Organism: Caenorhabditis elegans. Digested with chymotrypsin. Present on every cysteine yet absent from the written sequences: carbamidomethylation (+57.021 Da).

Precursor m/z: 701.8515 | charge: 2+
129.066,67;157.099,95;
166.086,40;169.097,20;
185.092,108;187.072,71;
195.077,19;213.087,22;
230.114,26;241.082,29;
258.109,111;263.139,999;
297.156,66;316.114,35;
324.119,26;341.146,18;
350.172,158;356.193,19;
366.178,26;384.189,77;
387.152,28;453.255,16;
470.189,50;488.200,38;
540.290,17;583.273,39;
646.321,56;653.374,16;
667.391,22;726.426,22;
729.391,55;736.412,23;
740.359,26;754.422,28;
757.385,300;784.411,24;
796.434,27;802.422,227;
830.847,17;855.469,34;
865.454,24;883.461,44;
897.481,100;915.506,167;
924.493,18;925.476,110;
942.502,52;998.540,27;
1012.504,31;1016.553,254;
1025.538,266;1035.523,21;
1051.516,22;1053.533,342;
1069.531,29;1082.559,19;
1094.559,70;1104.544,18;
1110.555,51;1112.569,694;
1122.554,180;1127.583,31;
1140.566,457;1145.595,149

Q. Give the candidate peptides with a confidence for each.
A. AGEETIRPAQSPF
Chance of being right: 0.99

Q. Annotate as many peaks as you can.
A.
m/z 166.086: y1
m/z 263.139: y2
m/z 350.172: y3
m/z 646.321: y6
m/z 802.422: y7
m/z 915.506: y8
m/z 1016.553: y9
m/z 1145.595: y10
m/z 129.066: b2
m/z 258.109: b3
m/z 387.152: b4
m/z 488.200: b5
m/z 757.385: b7
m/z 925.476: b9
m/z 1053.533: b10
m/z 1140.566: b11
m/z 784.411: y7-H2O
m/z 998.540: y9-H2O
m/z 1127.583: y10-H2O
m/z 470.189: b5-H2O
m/z 583.273: b6-H2O
m/z 740.359: b7-NH3
m/z 1035.523: b10-H2O
m/z 1122.554: b11-H2O
m/z 230.114: a3
m/z 729.391: a7
m/z 897.481: a9
m/z 1025.538: a10
m/z 1112.569: a11
m/z 157.099: int. SP-CO
m/z 169.097: int. PA
m/z 185.092: int. SP
m/z 187.072: int. GE
m/z 297.156: int. PAQ
m/z 316.114: int. GEE
m/z 384.189: int. PAQS
m/z 453.255: int. RPAQ

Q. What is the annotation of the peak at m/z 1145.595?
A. The peak at m/z 1145.595 belongs to y10, i.e. the last 10 residues (ETIRPAQSPF), charge 1+.